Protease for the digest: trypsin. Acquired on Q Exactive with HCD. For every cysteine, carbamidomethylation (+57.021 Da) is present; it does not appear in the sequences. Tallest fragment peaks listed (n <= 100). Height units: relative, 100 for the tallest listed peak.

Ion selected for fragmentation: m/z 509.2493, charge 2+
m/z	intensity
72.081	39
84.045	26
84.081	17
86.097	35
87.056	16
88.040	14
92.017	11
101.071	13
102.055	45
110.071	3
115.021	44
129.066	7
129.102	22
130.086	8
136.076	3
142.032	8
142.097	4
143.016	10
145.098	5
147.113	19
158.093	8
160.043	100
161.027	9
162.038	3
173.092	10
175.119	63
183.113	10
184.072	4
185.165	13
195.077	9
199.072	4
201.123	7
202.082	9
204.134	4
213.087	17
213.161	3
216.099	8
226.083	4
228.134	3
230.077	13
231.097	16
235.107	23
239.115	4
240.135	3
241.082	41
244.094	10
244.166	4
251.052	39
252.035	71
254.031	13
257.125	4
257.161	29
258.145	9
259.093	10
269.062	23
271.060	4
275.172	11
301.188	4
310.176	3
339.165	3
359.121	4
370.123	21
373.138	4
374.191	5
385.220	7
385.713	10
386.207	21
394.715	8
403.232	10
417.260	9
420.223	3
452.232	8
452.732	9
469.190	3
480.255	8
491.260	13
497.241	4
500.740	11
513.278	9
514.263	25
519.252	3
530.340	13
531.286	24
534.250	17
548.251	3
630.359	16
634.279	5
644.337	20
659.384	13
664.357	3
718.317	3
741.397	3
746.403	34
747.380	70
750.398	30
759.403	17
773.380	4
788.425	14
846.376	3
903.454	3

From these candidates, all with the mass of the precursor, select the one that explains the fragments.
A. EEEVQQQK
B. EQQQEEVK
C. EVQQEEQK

Answer: A

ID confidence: firm, 99%
Fragment annotation:
72.081: Imm-V
84.045: Imm-E-H2O
84.081: Imm-K-NH3
101.071: Imm-Q
102.055: a1
129.102: y1-H2O
130.086: y1-NH3
147.113: y1
231.097: a2
241.082: b2-H2O
257.161: y2-H2O
258.145: y2-NH3
259.093: b2
275.172: y2
370.123: b3-H2O
385.220: y3-H2O
386.207: y3-NH3
403.232: y3
469.190: b4-H2O
500.740: precursor-NH3(2+)
513.278: y4-H2O
514.263: y4-NH3
531.286: y4
630.359: y5
741.397: y6-H2O
759.403: y6